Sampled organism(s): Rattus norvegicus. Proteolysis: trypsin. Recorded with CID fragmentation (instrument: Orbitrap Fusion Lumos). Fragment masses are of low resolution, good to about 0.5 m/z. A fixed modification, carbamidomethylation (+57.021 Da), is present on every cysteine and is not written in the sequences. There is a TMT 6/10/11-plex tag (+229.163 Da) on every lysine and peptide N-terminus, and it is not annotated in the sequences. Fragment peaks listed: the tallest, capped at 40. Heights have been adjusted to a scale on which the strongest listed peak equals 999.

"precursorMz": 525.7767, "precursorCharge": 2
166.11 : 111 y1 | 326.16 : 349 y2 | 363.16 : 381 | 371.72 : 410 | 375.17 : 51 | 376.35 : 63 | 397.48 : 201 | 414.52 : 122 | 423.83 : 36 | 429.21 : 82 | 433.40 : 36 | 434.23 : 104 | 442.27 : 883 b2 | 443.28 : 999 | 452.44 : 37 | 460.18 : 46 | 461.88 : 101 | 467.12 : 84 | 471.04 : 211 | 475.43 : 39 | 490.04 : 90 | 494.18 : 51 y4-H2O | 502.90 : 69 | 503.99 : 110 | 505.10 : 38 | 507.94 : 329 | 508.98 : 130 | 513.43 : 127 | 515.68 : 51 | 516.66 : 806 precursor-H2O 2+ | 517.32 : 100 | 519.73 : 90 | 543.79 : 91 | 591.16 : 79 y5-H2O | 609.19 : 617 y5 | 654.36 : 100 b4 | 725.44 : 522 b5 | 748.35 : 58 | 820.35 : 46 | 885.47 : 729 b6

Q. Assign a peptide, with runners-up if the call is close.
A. LVPDACF
Confidence in the match: strong

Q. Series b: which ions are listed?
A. b2, b4, b5 and b6.

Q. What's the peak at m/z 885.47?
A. At m/z 885.47: b6, corresponding to the first 6 residues (LVPDAC), charge 1+.

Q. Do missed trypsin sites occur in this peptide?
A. No.